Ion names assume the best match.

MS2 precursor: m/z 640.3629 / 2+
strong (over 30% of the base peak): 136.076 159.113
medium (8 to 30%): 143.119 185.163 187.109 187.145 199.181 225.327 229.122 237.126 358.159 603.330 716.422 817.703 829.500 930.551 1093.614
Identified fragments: {"159.113": "a2", "136.076": "imm(Y)", "716.422": "y6", "829.500": "y7", "1093.614": "y9", "930.551": "y8", "187.109": "b2", "603.330": "y5", "358.159": "int. LED"}
Plausible peptides:
* SVYTILEDLVK [99%]
Modifications: none; Chemical formula: C59H98N12O19; Bonds covered: 5 of 10; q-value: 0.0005; Precursor neutral mass: 1278.711 Da

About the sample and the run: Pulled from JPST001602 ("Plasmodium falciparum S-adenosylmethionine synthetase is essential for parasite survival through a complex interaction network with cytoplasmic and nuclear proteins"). Recorded for this sample: organism: Plasmodium falciparum; strain: NF54; extract: streptavidin pull-down of biotinylated proteins; method: nanoLC-MS/MS Orbitrap Exploris 480 DDA positive mode. Enzyme: trypsin. Fragmented by HCD.